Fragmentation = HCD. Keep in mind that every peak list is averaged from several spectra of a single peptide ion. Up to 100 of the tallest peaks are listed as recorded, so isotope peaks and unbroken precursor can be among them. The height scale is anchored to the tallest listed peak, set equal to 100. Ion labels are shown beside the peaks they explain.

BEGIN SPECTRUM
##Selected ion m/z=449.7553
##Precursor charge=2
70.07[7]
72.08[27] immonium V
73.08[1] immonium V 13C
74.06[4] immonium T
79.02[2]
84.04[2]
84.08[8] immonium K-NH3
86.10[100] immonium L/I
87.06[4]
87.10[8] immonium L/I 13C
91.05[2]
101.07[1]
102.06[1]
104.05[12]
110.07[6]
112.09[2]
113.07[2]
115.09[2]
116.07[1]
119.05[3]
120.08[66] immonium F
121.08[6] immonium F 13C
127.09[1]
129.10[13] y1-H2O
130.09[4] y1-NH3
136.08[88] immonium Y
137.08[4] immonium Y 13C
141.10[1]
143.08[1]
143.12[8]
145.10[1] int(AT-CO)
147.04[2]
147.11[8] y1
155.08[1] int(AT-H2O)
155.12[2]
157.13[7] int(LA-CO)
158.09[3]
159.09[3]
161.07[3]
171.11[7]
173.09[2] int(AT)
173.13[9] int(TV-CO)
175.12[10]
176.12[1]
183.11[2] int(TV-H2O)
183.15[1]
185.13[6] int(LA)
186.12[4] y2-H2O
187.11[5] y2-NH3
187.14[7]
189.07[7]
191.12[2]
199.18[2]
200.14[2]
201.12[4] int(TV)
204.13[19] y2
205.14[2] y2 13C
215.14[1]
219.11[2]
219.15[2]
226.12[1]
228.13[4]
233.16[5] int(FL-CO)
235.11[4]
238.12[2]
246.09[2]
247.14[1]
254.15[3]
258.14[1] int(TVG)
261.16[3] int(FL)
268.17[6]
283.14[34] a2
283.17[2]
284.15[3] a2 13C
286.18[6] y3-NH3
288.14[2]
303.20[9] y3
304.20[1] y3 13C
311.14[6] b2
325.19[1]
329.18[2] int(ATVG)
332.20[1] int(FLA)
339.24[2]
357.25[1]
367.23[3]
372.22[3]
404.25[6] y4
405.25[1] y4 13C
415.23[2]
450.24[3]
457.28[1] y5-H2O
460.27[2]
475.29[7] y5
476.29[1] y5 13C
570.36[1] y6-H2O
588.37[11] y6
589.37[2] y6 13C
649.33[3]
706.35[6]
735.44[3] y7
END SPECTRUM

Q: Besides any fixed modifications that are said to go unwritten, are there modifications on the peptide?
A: No, none to report.

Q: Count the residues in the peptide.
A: Number of residues: 8.

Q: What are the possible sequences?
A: YFLATVGK
Probability correct: 99%

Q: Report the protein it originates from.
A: Uncharacterized protein YjjU (yjjU, P39407), residues 296 to 303.

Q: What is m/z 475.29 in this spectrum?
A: What appears at m/z 475.29 is y5, namely the last 5 residues (ATVGK), charge 1+.

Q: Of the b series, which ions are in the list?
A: b2.